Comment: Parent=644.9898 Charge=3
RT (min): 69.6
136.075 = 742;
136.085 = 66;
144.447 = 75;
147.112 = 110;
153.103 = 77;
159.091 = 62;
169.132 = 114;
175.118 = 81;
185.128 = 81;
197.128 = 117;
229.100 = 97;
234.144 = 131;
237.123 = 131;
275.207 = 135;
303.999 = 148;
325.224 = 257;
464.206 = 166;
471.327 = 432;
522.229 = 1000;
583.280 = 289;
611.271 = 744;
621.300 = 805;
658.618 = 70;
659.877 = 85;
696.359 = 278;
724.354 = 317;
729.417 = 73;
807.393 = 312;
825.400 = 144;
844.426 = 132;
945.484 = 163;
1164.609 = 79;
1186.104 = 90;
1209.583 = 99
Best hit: RGFCFITYTDEEPVKK
Probability: 0.99
PTMs: none; Error: +1.3 ppm; Matched intensity: 60%; Backbone bonds with an ion: 10 of 15; Precursor neutral mass: 1931.948 Da
Fragment ions: b5 (611.27); immonium Y (136.08); y4 (471.33); b6 (724.35); b7-H2O (807.39); a5 (583.28); a6 (696.36); int PVK (325.22); b4 (464.21); y8 (945.48); b7 (825.40); y2 (275.21); y7 (844.43); int PV (197.13); int PV-CO (169.13); y1 (147.11); y10 (1209.58); y6 (729.42)

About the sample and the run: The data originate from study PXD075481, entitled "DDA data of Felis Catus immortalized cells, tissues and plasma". Taxonomy: Felis catus. The sample: material: brain tissue; health: healthy. The enzyme used for digestion was trypsin. Mass spectrometer Q Exactive HF, fragmentation HCD.